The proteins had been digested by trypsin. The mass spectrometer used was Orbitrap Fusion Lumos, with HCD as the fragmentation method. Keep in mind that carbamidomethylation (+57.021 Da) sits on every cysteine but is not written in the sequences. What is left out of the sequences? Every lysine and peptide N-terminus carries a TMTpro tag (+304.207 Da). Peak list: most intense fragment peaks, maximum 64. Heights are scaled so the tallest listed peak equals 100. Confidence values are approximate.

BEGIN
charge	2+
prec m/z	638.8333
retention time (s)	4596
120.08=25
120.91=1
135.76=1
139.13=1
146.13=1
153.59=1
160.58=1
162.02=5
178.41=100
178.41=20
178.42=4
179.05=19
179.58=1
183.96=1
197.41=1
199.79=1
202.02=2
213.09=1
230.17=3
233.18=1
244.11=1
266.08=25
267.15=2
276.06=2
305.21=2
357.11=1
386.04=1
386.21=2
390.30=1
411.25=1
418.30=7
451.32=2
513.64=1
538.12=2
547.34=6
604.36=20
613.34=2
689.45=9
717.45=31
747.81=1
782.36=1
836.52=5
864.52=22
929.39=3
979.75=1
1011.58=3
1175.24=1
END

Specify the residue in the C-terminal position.
Cysteine, i.e. C.

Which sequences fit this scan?
1) LEGIFFSC (almost certain, 99%)

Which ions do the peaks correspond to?
179.05 = y1, 266.08 = y2, 418.30 = b1, 547.34 = b2, 604.36 = b3, 717.45 = b4, 864.52 = b5, 1011.58 = b6, 390.30 = a1, 689.45 = a4, 836.52 = a5, 120.08 = imm(F), 305.21 = intact tag